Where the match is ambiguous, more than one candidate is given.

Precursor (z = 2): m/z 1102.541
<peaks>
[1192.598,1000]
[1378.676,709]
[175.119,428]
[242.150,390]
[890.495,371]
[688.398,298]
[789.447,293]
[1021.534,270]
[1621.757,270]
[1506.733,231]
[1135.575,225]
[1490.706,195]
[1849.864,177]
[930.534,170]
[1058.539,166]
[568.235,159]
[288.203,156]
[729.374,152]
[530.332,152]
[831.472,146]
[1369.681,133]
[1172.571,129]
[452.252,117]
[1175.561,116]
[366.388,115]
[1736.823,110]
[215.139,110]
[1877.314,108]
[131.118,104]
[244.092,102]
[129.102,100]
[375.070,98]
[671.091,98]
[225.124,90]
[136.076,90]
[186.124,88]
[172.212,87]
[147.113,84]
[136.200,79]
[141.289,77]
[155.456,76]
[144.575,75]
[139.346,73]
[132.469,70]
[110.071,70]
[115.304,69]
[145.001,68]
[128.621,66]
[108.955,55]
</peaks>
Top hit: LQLGGNDQWGNMTTGTELIR
Estimated probability: 0.99
Mods: none
Chemical formula: C93H150N28O32S
Calculated mass: 2203.0692 Da
Explained intensity: 61%
Bond coverage: 14 of 19
Protein's organism: Prevotella intermedia
Neutral mass: 2203.067 Da
Order taken from the database: L1-Q2, G4-N6, G15-T16, E17-L18
Labelled peaks:
<peaks>
[1192.598,1000] y11
[1378.676,709] y12
[175.119,428] y1
[242.150,390] b2
[890.495,371] y8
[688.398,298] y6
[789.447,293] y7
[1021.534,270] y9
[1621.757,270] y14
[1506.733,231] y13
[1135.575,225] y10
[1490.706,195] ?
[1849.864,177] y17
[930.534,170] ?
[1058.539,166] ?
[568.235,159] ?
[288.203,156] y2
[729.374,152] ?
[530.332,152] y4
[831.472,146] ?
[1369.681,133] ?
[1172.571,129] ?
[452.252,117] b5-NH3
[1175.561,116] ?
[366.388,115] ?
[1736.823,110] ?
[215.139,110] ?
[1877.314,108] ?
[131.118,104] ?
[244.092,102] internal DQ
[129.102,100] ?
[375.070,98] ?
[671.091,98] ?
[225.124,90] b2-NH3
[136.076,90] ?
[186.124,88] ?
[172.212,87] ?
[147.113,84] ?
[136.200,79] ?
[141.289,77] ?
[155.456,76] ?
[144.575,75] ?
[139.346,73] ?
[132.469,70] ?
[110.071,70] ?
[115.304,69] ?
[145.001,68] ?
[128.621,66] ?
[108.955,55] ?
</peaks>

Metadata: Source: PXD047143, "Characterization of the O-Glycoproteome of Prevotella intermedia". Sample origin: Prevotella intermedia ATCC 25611 = DSM 20706. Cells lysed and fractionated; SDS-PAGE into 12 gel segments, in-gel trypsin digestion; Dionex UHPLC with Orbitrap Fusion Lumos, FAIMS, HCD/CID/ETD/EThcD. The sample: strain: ATCC 25611. Digestion was done with trypsin. Measurements were performed with Orbitrap Fusion Lumos as the instrument.